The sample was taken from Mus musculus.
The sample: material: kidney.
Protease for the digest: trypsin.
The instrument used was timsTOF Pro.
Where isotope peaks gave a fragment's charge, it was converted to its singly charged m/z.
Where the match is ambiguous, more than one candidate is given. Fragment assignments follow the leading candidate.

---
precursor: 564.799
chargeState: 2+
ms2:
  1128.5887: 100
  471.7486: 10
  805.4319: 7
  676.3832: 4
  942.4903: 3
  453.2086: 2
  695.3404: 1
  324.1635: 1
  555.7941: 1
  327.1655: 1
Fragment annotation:
y5	676.3832
y6	805.4319
y7	942.4903
y7^2	471.7486
b3	324.1635
b4	453.2086
b6	695.3404
precursor-H2O^2	555.7941
precursor	1128.5887
Top hit: SVHELEK(lac)SK
Estimated confidence: 70%
Observed mass: 1127.583 Da